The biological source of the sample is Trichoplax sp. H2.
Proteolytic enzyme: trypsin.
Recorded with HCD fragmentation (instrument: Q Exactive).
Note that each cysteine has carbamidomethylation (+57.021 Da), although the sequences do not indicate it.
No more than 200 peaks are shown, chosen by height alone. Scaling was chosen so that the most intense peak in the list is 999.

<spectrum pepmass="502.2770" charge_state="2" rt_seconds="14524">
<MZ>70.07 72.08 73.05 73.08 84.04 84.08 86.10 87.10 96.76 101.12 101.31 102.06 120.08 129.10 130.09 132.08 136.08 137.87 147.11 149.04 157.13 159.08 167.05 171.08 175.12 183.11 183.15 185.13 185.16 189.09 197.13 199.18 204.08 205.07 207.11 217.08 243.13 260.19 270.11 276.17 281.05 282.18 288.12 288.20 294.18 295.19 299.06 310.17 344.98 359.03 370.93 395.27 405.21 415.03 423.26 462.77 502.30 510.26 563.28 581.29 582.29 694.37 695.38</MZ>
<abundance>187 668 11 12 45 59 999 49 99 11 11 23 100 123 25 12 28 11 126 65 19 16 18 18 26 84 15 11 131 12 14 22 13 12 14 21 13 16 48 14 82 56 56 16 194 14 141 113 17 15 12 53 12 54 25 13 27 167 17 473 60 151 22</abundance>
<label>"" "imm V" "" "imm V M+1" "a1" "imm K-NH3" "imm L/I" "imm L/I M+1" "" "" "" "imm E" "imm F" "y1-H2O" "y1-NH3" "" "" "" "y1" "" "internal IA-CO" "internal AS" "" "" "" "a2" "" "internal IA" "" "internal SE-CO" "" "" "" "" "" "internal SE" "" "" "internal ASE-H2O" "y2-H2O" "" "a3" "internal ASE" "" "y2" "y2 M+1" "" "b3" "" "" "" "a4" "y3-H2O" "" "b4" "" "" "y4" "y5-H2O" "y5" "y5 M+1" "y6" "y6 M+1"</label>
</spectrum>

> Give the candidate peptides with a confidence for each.
[-17.0265]-QVVIASEFK [99%]

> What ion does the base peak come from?
Ion: imm L/I. m/z: 86.10. Corresponds to the immonium ion of leucine or isoleucine.

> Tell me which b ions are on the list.
b3 and b4.

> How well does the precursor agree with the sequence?
Calculated m/z: 502.2766; error: +0.8 ppm.